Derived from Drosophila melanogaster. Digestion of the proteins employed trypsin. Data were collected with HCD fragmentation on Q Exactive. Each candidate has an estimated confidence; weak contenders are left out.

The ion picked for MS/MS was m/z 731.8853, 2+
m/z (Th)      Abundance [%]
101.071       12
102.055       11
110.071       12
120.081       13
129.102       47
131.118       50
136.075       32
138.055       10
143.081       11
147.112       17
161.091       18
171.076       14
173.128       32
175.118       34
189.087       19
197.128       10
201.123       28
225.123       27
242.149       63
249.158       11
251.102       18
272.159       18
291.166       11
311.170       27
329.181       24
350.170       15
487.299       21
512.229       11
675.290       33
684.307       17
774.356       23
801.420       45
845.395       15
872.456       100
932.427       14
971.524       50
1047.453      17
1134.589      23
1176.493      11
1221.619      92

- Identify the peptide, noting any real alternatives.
    LQSYVAANEAQLR (prob. 99%)

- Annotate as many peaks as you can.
  175.118 y1, 487.299 y4, 801.420 y7, 872.456 y8, 971.524 y9, 1134.589 y10, 1221.619 y11, 242.149 b2, 329.181 b3, 225.123 b2-NH3, 311.170 b3-H2O, 143.081 internal-AA, 251.102 internal-SY, 350.170 internal-SYV, 101.071 imm. Q, 102.055 imm. E, 136.075 imm. Y